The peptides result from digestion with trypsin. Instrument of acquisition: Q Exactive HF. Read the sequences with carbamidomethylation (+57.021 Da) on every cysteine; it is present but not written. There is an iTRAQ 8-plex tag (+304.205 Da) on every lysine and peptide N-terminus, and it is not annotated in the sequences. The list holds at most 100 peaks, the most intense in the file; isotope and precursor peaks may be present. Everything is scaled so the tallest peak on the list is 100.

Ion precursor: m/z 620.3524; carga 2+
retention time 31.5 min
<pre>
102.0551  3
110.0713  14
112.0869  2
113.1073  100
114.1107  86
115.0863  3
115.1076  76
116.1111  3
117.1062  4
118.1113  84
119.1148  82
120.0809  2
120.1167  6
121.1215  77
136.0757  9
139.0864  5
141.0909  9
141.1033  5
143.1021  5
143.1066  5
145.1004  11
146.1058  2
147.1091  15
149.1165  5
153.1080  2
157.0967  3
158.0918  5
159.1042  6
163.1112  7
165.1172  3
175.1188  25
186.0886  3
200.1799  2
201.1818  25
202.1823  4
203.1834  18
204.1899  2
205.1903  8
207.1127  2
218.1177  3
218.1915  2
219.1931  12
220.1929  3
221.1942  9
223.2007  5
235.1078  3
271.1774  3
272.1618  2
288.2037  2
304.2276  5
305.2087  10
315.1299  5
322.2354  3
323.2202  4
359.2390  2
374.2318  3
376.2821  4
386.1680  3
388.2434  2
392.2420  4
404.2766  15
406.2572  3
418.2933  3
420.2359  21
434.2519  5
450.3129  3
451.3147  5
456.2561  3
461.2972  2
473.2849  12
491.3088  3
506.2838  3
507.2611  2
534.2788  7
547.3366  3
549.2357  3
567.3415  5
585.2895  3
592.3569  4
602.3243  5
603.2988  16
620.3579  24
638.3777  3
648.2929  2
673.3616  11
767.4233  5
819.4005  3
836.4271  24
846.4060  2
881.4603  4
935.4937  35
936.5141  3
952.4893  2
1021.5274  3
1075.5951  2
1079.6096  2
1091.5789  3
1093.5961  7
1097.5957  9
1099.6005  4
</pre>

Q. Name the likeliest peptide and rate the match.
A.
1. VYAENAIR: near certain

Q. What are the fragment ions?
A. {"175.1188": "y1 +R", "288.2037": "y2 +I", "359.2390": "y3 +A", "473.2849": "y4 +N", "602.3243": "y5 +E", "673.3616": "y6 +A", "836.4271": "y7 +Y", "404.2766": "b1 +V", "567.3415": "b2 +Y", "638.3777": "b3 +A", "767.4233": "b4 +E", "881.4603": "b5 +N", "952.4893": "b6 +A", "158.0918": "y1-NH3", "271.1774": "y2-NH3", "456.2561": "y4-NH3", "585.2895": "y5-NH3", "819.4005": "y7-NH3", "935.4937": "b6-NH3", "376.2821": "a1", "315.1299": "internal AEN", "386.1680": "internal AENA", "102.0551": "E immonium", "112.0869": "R-NH3 immonium", "136.0757": "Y immonium", "113.1073": "reporter ion", "114.1107": "reporter ion", "115.1076": "reporter ion", "116.1111": "reporter ion", "117.1062": "reporter ion", "118.1113": "reporter ion", "119.1148": "reporter ion", "120.1167": "reporter ion", "121.1215": "reporter ion"}

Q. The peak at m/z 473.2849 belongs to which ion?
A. The ion at m/z 473.2849 is y4, corresponding to the last 4 residues (NAIR), charge 1+.

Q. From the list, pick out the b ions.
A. b1, b2, b3, b4, b5 and b6.

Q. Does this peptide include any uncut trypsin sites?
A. No, none.